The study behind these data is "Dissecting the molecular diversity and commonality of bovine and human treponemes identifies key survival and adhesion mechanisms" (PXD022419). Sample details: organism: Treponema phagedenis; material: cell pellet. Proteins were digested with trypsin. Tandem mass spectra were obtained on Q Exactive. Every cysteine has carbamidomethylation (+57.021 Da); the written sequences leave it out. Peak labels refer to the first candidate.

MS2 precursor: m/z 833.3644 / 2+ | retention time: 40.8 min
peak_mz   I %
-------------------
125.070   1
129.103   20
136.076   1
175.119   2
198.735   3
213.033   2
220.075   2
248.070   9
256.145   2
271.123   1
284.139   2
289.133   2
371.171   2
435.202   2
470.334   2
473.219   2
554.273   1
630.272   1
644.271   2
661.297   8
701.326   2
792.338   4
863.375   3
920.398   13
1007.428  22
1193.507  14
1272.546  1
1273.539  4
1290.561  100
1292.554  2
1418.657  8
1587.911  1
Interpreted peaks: 175.12 y1 +R, 435.20 y3 +ME, 661.30 y5 +PE, 792.34 y6 +M, 863.38 y7 +A, 920.40 y8 +G, 1007.43 y9 +S, 1193.51 y10 +W, 1290.56 y11 +P, 1418.66 y12 +K, 248.07 b2 +SC, 473.22 b4 +KP, 644.27 y5-NH3, 1272.55 y11-H2O, 1273.54 y11-NH3, 220.08 a2, 256.15 internal PW-CO, 284.14 internal PW, 289.13 internal CK, 371.17 internal PWS, 630.27 internal PWSGAM
Top candidate: SCKPWSGAMPEMER
Confidence: secure, 99%
Next best: none in contention
Modified residues: only the fixed ones
Chemical formula: C69H108N20O22S3
Calculated monoisotopic mass: 1664.7109 Da
Explained intensity: 85%
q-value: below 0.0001
Protein match: 2-hydroxyacyl-CoA dehydratase subunit D (fldB, A0A0B7GS50)
Precursor neutral mass: 1664.714 Da
Stretches of unproven order: S1-C2, P10-E11, M12-E13